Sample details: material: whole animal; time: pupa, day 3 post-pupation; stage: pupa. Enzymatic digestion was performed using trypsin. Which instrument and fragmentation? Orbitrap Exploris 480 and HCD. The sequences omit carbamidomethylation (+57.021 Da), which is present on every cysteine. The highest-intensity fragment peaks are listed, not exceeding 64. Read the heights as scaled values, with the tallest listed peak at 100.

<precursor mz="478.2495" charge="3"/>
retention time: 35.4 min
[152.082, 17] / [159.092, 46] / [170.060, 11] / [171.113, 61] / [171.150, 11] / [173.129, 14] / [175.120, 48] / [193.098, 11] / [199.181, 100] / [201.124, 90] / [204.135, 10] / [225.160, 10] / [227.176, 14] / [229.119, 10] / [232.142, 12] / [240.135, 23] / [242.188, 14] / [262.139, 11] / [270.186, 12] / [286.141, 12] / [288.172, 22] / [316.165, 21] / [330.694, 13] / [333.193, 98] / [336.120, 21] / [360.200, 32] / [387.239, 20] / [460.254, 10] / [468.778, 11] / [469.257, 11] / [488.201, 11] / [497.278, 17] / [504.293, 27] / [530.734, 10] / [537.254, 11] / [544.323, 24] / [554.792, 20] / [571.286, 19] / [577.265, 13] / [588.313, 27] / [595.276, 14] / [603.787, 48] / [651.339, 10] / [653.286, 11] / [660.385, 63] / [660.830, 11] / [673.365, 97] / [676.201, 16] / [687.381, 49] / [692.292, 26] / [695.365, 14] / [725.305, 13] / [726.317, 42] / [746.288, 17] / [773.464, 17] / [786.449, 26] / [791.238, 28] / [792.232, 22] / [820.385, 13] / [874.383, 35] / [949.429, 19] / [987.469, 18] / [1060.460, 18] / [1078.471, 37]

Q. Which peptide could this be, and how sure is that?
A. LLKEEKDEDWK [0.99]

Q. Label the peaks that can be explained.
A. 333.193 -> y2; 577.265 -> y4; 692.292 -> y5; 820.385 -> y6; 949.429 -> y7; 1078.471 -> y8; 603.787 -> y9^2; 227.176 -> b2; 316.165 -> y2-NH3; 1060.460 -> y8-H2O; 530.734 -> y8-H2O^2; 595.276 -> y9-NH3^2; 199.181 -> a2; 488.201 -> int(KDED); 159.092 -> imm(W)

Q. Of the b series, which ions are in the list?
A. b2.

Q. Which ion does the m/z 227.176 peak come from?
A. m/z 227.176 is labelled b2, which refers to the first 2 residues (LL), charge 1+.